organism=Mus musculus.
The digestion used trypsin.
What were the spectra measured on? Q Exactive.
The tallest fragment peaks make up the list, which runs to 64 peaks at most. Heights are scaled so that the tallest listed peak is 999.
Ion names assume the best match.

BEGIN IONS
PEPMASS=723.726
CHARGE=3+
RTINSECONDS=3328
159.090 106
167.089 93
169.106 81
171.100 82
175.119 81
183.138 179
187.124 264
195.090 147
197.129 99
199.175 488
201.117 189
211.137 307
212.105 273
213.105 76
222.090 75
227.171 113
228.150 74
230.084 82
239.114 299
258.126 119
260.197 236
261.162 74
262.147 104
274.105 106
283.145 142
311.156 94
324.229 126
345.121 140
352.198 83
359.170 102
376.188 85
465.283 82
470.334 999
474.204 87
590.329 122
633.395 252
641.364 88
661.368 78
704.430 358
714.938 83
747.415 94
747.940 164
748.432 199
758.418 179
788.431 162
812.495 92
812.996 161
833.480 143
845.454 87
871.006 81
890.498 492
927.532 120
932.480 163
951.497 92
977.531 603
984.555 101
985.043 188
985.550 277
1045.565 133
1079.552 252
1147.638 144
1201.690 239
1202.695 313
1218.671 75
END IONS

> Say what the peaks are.
| m/z | ion |
|---|---|
| 260.197 | y(2) +IK |
| 470.334 | y(4) +PI |
| 633.395 | y(5) +Y |
| 704.430 | y(6) +A |
| 833.480 | y(7) +E |
| 890.498 | y(8) +G |
| 977.531 | y(9) +S |
| 1147.638 | y(11) +GL |
| 1218.671 | y(12) +A |
| 641.364 | b(6) |
| 788.431 | b(7) +F |
| 951.497 | b(8) +Y |
| 1079.552 | b(10) +AG |
| 274.105 | SGE internal |
| 324.229 | PII internal |

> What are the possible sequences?
VKDLGQFYAGLSGEAYPIIK, near certain

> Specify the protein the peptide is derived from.
EPM2A-interacting protein 1 (Epm2aip1, Q8VEH5), residues 523 to 542.

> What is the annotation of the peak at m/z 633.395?
The m/z 633.395 peak is y(5), meaning the last 5 residues (YPIIK), charge 1+.

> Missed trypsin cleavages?
Number missed: 1, directly after K2.